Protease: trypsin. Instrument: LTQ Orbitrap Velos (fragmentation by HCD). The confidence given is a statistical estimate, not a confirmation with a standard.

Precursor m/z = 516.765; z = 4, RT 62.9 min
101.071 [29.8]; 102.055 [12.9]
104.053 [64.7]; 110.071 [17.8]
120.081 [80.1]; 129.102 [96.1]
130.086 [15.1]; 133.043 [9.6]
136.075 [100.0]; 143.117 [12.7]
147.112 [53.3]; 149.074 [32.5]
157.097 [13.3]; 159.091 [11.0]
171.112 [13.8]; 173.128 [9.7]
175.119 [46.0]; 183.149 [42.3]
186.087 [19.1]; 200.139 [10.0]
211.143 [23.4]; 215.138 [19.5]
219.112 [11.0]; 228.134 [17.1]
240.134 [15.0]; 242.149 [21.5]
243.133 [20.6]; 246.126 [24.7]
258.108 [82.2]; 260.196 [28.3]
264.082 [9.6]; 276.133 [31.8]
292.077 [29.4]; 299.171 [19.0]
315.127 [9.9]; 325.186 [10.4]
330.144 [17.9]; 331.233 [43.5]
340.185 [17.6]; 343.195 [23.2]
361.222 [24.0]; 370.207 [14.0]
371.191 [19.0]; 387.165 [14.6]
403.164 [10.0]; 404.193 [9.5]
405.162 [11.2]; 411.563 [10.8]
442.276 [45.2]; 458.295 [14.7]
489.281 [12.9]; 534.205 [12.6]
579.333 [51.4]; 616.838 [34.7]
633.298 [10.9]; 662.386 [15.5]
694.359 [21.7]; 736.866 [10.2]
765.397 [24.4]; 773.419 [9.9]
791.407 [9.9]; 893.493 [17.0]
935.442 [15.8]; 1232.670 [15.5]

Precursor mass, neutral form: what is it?
Subtract 1.00728 from the m/z and multiply the result by 4: 2063.031 Da.

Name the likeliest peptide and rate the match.
MC[+57.0215]LEANIPLEKADHPAVR
Est. probability: 0.99
Other contenders: none

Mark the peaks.
- E immonium, 102.055
- M immonium, 104.053
- H immonium, 110.071
- C(cam) immonium, 133.043
- y1, 175.119
- a2, 264.082
- b2, 292.077
- int. ANI, 299.171
- int. EAN, 315.127
- int. NIP, 325.186
- int. PLE, 340.185
- int. C[+57.0215]LE, 403.164
- b3, 405.162
- y11³⁺, 411.563
- y4, 442.276
- b4, 534.205
- y5, 579.333
- y11²⁺, 616.838
- y6, 694.359
- y7, 765.397
- y8, 893.493
- y11, 1232.670